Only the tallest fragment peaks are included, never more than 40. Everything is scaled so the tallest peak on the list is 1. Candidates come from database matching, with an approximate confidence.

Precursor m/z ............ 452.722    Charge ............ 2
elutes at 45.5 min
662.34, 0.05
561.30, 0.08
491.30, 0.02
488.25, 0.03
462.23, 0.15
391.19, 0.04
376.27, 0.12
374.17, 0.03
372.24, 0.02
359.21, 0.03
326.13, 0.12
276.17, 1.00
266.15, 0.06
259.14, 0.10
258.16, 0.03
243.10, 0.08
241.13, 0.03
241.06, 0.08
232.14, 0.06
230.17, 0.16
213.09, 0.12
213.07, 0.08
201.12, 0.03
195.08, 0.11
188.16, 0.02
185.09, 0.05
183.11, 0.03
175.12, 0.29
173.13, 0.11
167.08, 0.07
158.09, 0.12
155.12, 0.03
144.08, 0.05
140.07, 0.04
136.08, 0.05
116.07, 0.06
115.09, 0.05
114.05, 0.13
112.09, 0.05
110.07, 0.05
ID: (+42.01)-AETVADTR
Estimated confidence: almost certain, 99%
Modified residues: acetylation on the N-terminus; Formula: C36H61N11O16; Explained intensity: 64%; Backbone bonds with an ion: 7 of 7; Species: Homo sapiens; Precursor neutral mass: 903.429 Da
Peak identities: 112.09 (imm. R-NH3) | 114.05 (b1) | 158.09 (y1-NH3) | 173.13 (int. TV-CO) | 175.12 (y1) | 183.11 (int. TV-H2O) | 201.12 (int. TV) | 243.10 (b2) | 258.16 (y2-H2O) | 259.14 (y2-NH3) | 276.17 (y2) | 326.13 (b3-H2O) | 374.17 (y3-NH3) | 391.19 (y3) | 462.23 (y4) | 561.30 (y5) | 662.34 (y6)

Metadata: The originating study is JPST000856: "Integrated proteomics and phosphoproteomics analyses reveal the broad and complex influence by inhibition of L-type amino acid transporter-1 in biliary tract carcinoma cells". The biological source of the sample is Homo sapiens. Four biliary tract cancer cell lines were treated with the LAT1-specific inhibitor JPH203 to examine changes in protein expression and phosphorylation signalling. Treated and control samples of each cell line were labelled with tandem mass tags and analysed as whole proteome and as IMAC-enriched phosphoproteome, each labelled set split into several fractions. The sample: strain: KKU-213; material: biliary tract cancer cells; extract: whole proteome. Proteins were digested with trypsin. The instrument used was Q Exactive.